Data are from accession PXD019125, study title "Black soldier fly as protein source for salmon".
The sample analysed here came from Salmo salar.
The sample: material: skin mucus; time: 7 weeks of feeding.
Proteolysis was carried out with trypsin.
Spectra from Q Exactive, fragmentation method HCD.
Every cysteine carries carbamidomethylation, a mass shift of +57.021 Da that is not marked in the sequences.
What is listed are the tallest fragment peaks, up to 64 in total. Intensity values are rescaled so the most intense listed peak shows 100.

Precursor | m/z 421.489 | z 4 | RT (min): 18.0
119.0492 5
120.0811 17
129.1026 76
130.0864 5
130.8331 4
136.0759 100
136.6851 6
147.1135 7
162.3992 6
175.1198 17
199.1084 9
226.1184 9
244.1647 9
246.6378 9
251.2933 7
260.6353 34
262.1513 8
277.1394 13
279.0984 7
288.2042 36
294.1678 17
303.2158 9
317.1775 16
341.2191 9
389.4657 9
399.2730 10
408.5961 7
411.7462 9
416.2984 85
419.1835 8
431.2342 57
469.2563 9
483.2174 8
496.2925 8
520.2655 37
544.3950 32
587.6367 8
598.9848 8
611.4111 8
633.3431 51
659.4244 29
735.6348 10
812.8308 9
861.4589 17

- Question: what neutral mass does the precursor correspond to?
  A neutral mass of 1681.927 Da follows from (m/z − 1.00728) × 4.

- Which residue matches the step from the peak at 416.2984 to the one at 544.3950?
  The match is lysine (K): gap 128.0966, residue mass 128.0950.

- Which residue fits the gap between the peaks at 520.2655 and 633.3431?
  Taking the difference yields 113.0776, in agreement with leucine or isoleucine (L/I), residue mass 113.0841.

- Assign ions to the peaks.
  129.1026 is y1-H2O; 130.0864 is y1-NH3; 136.0759 is immonium Y; 147.1135 is y1; 260.6353 is b4++; 277.1394 is b2-NH3; 279.0984 is internal DY; 294.1678 is b2; 303.2158 is y2; 317.1775 is b5++; 399.2730 is y3-NH3; 411.7462 is y6++; 416.2984 is y3; 431.2342 is b7++; 469.2563 is y7++; 496.2925 is internal RPEL; 520.2655 is b4; 544.3950 is y4; 633.3431 is b5; 659.4244 is y5; 861.4589 is b7

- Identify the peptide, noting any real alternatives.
  HRPELIDYDKLRK
Assignment confidence: confident